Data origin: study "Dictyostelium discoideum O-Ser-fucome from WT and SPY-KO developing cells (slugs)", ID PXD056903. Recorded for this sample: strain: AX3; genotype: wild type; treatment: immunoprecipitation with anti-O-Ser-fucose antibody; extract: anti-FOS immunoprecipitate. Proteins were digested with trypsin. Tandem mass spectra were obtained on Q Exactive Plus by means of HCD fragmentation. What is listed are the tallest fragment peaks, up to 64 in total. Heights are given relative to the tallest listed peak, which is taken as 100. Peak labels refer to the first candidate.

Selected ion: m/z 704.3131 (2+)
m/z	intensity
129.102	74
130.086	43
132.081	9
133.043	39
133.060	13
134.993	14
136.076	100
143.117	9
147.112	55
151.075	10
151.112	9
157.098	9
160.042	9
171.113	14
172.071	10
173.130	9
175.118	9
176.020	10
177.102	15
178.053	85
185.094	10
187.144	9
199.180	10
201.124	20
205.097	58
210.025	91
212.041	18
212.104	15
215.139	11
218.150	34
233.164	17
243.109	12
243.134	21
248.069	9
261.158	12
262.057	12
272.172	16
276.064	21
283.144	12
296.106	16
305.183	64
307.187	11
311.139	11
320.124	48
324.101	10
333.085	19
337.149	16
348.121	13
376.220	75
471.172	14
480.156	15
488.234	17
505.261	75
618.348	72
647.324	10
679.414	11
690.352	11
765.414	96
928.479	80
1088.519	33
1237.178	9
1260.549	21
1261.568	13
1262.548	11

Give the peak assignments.
147.112 y1 +K, 218.150 y2 +A, 305.183 y3 +S, 376.220 y4 +A, 505.261 y5 +E, 618.348 y6 +L, 765.414 y7 +F, 928.479 y8 +Y, 1088.519 y9 +C(+57.02), 1260.549 y11 +GD, 205.097 b2 +FG, 320.124 b3 +D, 480.156 b4 +C(+57.02), 129.102 y1-18, 130.086 y1-17, 201.124 y2-17, 488.234 y5-17, 177.102 a2, 215.139 LE-28 internal, 233.164 FL-28 internal, 243.134 LE internal, 248.069 DC(+57.02)-28 internal, 261.158 FL internal, 276.064 DC(+57.02) internal, 283.144 YF-28 internal, 296.106 C(+57.02)Y-28 internal, 311.139 YF internal, 324.101 C(+57.02)Y internal, 333.085 GDC(+57.02) internal, 471.172 C(+57.02)YF internal, 133.043 Imm-C(cam), 136.076 Imm-Y

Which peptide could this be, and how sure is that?
FGDC(+57.02)YFLEASAK
Estimated confidence: 99%

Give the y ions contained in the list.
y1, y2, y3, y4, y5, y6, y7, y8, y9 and y11.

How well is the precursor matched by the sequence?
The error is -4.3 ppm relative to the theoretical m/z of 704.3161.

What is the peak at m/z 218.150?
Ion: y2. m/z: 218.150. Corresponds to the last 2 residues (AK), charge 1+.